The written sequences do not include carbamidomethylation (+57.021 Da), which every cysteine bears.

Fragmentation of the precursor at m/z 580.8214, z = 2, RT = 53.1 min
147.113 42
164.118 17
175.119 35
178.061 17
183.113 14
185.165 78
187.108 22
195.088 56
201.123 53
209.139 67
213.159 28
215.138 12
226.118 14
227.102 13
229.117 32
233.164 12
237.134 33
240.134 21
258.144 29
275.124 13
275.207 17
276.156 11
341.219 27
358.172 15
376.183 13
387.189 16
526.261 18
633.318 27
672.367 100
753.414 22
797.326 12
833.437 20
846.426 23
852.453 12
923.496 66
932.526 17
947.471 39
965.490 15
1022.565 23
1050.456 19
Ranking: {"VLNSLTQQEK with an M+1 precursor": "fairly confident, 85%", "EVFIPQDGKK": "doubtful, 10%"}
Bonds covered: 5 of 9; Precursor neutral mass: 1159.628 Da (M+1 peak); Residues whose order the peaks leave open: V1-L2, S4-L5, T6-Q8
Interpreted peaks (first sequence): 147.113 is y1 +K | 276.156 is y2 +E | 633.318 is y5 +TQQ | 833.437 is y7 +SL | 947.471 is y8 +N | 213.159 is b2 +VL | 258.144 is y2-H2O | 387.189 is y3-NH3 | 185.165 is a2 | 358.172 is int(TQQ)

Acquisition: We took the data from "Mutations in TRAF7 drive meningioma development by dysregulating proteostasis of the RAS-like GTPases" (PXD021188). Sampled organism(s): Homo sapiens. Sample conditions: material: primary meningeal cells; extract: tryptic digest, total proteome. Digestion enzyme: trypsin. The instrument used was Q Exactive HF.